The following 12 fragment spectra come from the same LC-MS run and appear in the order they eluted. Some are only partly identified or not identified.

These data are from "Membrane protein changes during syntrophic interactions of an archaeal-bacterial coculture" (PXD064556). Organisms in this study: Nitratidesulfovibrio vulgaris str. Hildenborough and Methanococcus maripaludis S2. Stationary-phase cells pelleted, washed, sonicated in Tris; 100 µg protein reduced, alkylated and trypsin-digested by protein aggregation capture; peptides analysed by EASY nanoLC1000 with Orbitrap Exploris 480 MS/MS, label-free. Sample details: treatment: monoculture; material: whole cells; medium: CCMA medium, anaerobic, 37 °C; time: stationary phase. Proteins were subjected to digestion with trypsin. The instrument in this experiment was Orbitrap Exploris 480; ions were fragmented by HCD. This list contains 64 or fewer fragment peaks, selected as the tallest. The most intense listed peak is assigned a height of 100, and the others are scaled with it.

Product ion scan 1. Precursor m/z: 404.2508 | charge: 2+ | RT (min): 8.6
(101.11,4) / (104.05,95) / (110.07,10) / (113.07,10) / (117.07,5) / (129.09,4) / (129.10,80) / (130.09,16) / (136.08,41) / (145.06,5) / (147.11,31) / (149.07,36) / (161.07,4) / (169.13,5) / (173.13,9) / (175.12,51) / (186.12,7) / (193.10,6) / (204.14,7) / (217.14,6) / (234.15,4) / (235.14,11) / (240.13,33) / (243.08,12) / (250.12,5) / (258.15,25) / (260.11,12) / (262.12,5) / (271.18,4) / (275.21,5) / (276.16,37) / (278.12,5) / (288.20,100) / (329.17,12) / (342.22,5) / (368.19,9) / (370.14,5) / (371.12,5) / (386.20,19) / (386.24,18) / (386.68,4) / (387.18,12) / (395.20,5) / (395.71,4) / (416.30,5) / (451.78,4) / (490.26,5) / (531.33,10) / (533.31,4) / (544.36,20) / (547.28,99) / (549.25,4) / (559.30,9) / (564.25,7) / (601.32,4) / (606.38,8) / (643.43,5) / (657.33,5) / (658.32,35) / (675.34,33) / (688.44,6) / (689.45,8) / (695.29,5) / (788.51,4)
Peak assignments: nothing assigned
Proposed peptide: unidentified

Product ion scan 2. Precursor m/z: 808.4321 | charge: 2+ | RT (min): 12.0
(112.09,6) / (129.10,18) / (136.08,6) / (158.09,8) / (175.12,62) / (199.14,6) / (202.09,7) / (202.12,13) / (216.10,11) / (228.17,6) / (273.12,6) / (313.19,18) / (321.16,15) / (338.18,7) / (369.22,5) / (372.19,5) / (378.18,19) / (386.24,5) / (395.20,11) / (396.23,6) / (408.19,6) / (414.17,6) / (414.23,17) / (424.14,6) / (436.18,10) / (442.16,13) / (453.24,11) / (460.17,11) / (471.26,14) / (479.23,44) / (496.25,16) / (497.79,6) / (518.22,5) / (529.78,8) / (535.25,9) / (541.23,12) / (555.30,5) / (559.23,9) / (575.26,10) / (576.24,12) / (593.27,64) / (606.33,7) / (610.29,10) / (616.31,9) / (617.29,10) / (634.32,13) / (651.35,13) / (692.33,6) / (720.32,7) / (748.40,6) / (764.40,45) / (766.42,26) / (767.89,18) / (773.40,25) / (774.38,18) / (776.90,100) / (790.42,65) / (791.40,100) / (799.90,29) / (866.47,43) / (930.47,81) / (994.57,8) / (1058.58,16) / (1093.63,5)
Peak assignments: nothing assigned
Proposed peptide: unassigned

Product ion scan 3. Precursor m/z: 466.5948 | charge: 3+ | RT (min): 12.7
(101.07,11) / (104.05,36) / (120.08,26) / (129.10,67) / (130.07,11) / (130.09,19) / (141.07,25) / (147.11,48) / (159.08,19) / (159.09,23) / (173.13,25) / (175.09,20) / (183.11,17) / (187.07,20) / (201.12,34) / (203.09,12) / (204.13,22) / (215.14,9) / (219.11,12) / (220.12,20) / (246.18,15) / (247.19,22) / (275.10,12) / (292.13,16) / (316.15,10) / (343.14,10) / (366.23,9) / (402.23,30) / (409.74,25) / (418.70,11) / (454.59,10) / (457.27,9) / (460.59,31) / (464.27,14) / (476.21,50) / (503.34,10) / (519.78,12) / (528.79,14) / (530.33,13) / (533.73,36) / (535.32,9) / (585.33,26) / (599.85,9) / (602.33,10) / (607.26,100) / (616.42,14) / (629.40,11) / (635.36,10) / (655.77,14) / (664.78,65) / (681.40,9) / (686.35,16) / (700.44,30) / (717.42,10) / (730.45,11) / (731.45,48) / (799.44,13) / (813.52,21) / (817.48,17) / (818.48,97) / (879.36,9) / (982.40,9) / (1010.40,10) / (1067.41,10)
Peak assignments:
y1	147.11
y6	686.35
y7	799.44
y8++	464.27
y9++	528.79
y1-H2O	129.10
y1-NH3	130.09
y9-H2O++	519.78
a2	201.12
precursor-H2O+++	460.59
Proposed peptide: EVIEKIAEHTTK - 95%
Modified residues: none
Monoisotopic mass: 1396.7562 Da
Probable second peptide in the scan: MAEGAQLAVKPSAK/3 at m/z 467.59, with b2 203.09, y4 402.23, y5 530.33, y6 629.40, y7 700.44, y8 813.52

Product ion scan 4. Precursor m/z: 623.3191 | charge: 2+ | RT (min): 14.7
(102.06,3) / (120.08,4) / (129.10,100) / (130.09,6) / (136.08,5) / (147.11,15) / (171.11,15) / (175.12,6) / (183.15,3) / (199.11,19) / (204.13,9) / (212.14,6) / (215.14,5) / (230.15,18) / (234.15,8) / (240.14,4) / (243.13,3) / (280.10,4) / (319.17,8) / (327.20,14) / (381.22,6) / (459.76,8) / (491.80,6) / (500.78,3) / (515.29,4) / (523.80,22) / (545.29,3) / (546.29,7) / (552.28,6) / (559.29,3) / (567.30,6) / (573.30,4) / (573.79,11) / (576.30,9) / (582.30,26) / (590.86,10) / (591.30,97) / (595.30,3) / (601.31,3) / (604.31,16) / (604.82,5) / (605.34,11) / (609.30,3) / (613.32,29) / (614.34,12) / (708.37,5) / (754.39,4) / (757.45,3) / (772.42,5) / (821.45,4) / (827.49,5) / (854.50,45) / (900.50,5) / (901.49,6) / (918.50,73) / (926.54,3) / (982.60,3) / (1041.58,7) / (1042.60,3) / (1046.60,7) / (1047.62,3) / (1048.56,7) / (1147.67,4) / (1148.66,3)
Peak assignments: nothing assigned
Proposed peptide: unidentified

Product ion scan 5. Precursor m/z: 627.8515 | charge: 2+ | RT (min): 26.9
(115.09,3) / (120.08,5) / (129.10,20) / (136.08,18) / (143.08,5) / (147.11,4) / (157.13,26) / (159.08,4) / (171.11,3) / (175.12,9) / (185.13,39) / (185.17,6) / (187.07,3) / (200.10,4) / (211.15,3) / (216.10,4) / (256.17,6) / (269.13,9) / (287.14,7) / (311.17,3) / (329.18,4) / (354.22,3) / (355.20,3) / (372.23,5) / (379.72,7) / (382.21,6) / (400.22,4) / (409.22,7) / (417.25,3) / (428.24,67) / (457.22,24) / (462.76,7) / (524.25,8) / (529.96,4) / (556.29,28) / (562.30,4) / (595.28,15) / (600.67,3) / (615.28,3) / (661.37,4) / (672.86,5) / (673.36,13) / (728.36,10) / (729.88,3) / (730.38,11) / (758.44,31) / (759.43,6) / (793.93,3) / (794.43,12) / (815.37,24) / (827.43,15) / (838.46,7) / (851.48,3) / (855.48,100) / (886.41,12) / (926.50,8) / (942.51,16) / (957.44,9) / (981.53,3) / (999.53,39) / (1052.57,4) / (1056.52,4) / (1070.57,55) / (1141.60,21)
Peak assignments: nothing assigned
Proposed peptide: unassigned
Seems to contain ions of: DAGENKIVVAAGYADAYR/3 at m/z 628.32, with y1 175.12, b2 187.07, y3 409.22, y4 524.25, y5 595.28, b6 615.28, b7 728.36, y7 815.37, b8 827.43, y8 886.41, b9 926.50, y9 957.44

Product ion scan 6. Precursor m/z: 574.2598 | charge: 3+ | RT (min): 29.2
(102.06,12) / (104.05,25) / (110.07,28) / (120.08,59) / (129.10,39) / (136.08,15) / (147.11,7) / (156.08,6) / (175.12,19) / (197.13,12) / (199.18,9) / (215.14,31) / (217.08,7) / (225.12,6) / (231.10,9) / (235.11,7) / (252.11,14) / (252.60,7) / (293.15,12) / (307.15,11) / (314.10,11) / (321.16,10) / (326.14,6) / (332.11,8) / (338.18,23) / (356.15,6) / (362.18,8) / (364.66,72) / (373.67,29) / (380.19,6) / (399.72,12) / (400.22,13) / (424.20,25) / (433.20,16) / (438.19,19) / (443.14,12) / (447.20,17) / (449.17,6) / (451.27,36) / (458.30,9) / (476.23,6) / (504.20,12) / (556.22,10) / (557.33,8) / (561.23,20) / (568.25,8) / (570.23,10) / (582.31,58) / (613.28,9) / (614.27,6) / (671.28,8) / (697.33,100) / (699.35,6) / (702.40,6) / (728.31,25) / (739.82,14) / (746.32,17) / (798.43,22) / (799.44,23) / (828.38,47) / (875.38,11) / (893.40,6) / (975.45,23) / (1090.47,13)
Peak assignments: nothing assigned
Proposed peptide: unknown

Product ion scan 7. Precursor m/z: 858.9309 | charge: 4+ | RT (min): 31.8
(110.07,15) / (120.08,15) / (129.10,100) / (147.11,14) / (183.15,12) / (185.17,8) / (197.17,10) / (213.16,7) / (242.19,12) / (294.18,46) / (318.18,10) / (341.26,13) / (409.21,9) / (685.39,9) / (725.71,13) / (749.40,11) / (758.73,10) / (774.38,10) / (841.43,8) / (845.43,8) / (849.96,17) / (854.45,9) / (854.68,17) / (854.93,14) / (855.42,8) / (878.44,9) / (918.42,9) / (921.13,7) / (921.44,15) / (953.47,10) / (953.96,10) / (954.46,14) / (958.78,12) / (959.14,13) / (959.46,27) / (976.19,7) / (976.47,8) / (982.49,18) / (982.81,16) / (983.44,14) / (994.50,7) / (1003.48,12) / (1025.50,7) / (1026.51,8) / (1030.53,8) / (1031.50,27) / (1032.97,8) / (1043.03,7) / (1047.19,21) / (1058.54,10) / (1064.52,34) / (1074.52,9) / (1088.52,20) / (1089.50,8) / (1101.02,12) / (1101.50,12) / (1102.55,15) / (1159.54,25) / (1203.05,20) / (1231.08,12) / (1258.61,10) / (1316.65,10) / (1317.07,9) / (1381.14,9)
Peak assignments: nothing assigned
Proposed peptide: none found

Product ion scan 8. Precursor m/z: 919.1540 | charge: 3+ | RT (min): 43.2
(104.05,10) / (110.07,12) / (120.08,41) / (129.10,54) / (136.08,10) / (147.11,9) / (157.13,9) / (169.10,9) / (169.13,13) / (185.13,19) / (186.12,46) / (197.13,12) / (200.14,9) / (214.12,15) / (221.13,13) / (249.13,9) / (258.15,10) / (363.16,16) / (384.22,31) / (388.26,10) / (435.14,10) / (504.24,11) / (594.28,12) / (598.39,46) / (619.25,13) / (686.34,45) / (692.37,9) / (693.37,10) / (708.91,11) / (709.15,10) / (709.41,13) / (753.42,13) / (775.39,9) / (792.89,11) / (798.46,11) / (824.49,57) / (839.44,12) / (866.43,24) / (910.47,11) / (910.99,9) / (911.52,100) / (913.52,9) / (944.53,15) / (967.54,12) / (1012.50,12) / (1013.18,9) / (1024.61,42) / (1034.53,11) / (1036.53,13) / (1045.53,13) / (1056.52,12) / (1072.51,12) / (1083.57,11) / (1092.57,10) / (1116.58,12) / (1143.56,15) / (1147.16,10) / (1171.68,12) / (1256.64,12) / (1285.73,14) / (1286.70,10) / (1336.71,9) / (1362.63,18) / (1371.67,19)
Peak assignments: nothing assigned
Proposed peptide: no reliable match

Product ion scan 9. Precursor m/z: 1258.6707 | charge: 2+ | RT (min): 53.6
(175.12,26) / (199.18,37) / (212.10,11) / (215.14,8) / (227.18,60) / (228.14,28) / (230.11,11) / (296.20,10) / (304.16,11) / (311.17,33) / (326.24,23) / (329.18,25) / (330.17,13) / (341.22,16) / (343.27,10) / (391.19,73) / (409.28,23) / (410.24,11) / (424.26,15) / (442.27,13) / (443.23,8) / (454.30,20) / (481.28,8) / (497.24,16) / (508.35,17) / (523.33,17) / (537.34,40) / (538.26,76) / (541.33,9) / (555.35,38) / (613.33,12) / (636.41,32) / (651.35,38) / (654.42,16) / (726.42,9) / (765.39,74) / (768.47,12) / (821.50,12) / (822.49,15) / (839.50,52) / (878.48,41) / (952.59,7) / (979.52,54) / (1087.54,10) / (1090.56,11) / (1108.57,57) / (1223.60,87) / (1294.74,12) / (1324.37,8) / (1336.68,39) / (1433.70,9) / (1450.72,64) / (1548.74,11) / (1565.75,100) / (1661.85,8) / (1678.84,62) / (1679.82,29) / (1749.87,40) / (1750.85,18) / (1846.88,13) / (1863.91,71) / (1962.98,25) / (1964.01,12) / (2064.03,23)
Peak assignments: nothing assigned
Proposed peptide: unknown

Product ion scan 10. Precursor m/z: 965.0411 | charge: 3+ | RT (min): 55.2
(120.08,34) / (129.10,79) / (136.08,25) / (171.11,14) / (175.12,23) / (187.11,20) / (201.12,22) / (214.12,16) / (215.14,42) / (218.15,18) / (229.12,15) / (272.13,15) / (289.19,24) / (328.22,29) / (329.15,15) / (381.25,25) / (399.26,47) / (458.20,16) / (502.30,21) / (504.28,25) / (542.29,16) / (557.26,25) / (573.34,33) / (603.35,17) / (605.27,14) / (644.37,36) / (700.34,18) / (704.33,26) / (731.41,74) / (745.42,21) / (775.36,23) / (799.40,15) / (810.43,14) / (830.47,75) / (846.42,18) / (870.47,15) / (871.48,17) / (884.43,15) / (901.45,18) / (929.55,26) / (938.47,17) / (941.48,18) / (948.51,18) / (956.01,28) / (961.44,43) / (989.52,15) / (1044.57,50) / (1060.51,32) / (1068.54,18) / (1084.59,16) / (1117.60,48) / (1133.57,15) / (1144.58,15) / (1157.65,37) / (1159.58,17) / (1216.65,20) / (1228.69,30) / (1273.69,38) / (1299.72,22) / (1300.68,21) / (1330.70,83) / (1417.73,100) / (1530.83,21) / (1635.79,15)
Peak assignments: nothing assigned
Proposed peptide: unidentified

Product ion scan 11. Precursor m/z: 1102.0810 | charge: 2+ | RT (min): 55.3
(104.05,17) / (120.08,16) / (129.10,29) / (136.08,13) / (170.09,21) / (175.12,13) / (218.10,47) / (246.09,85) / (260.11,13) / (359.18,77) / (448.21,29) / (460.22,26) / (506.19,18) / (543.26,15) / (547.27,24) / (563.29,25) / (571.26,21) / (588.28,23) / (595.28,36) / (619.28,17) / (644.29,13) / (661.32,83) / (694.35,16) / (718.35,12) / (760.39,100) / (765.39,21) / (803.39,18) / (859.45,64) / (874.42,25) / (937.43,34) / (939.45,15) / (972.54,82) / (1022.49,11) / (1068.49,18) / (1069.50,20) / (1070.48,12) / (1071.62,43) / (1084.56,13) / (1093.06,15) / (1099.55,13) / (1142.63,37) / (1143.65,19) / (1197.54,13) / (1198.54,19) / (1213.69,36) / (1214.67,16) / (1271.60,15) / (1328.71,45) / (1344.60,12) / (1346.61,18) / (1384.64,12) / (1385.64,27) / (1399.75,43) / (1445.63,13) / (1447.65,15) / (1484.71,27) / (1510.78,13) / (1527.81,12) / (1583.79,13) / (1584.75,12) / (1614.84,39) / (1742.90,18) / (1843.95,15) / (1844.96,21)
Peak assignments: nothing assigned
Proposed peptide: no reliable match
Seems to contain ions of: NMITGASQADAAVLVVNVDDAK/2 at m/z 1101.57, with b2 246.09, b3 359.18, y4 448.21, b4 460.22, y5 547.27, b6 588.28, y6 661.32, y7 760.39, y8 859.45, y9 972.54, y11 1142.63, y12 1213.69, y13 1328.71, y14 1399.75, y15 1527.81, y16 1614.84, y18 1742.90, y19 1843.95

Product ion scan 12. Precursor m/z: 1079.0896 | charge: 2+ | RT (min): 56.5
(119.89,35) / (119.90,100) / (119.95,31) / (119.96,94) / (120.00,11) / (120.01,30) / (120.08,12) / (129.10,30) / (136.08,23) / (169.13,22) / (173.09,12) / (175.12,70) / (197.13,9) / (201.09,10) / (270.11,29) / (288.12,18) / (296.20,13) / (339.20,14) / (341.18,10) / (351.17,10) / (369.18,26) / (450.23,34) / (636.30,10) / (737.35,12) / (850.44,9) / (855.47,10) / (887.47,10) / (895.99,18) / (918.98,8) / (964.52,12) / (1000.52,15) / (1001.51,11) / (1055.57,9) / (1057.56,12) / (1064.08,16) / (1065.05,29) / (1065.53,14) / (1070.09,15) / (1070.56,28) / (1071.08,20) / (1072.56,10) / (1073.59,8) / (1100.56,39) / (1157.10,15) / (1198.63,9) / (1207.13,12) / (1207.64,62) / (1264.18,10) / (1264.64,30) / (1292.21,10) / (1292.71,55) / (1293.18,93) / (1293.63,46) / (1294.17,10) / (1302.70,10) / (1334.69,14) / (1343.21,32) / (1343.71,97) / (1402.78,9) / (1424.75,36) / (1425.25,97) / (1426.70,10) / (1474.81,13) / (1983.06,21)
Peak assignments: nothing assigned
Proposed peptide: unassigned